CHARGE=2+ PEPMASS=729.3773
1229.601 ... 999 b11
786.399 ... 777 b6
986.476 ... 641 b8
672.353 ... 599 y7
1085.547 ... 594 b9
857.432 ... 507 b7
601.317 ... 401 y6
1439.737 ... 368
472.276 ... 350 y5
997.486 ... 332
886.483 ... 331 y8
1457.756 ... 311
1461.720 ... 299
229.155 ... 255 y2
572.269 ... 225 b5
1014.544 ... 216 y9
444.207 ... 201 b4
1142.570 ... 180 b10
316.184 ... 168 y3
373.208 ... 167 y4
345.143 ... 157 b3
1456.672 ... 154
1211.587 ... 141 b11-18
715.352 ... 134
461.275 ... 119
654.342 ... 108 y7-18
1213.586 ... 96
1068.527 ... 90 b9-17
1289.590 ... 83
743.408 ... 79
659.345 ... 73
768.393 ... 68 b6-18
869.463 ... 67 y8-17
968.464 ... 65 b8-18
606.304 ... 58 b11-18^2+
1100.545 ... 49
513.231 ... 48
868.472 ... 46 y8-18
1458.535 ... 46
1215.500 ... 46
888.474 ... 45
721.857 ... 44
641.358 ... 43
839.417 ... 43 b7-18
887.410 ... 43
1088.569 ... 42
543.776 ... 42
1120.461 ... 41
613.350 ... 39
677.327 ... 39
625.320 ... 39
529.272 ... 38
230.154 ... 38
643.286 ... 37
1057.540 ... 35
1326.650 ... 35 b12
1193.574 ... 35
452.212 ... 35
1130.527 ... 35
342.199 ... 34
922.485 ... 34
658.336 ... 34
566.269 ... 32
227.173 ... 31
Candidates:
- SEQVQK(hib)AEVGSPL (90%)
Modified residues: hydroxyisobutyrylation on K6
Elemental formula: C62H104N16O24
Theoretical neutral mass: 1456.7409 Da
Mass error: -0.6 ppm
Intensity explained: 71%
Bond coverage: 10 of 12
Observed mass: 1456.740 Da

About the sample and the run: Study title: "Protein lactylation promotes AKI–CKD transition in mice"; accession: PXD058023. This one is from Mus musculus. Conditions of this sample: material: kidney. The digesting enzyme was trypsin. Data acquired on timsTOF Pro. These are deconvoluted peaks, so an ion of higher charge, the precursor included, can appear at its 1+ m/z.